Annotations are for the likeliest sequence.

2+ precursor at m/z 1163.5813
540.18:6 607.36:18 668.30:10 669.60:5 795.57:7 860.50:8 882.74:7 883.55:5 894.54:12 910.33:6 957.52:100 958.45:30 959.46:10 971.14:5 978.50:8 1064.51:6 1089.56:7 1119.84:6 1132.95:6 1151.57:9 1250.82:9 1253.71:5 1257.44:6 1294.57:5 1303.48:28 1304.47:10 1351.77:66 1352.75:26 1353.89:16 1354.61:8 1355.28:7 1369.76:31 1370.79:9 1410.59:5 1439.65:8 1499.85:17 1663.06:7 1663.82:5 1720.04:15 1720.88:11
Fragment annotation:
| m/z | ion |
|---|---|
| 607.36 | y5 |
| 668.30 | a6 |
| 795.57 | b7 |
| 860.50 | y8 |
| 894.54 | b8 |
| 957.52 | y9 |
| 958.45 | y9 iso1 |
| 1151.57 | b11-H2O |
| 1351.77 | b13-H2O |
| 1352.75 | b13-H2O iso1 |
| 1369.76 | b13 |
| 1370.79 | b13 iso1 |
| 1720.04 | b17 |
| 1720.88 | b17 iso1 |
Rank 1: AHEATWVVMSGSLPPGVPAAWY [weak, 60%] / another sequence or form [weak, 40%]

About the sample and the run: The sample derives from Cutibacterium granulosum DSM 20700. Protease: trypsin. Fragmentation: CID; instrument: Orbitrap Fusion Lumos. Expect fragment mass errors of up to 0.5 m/z.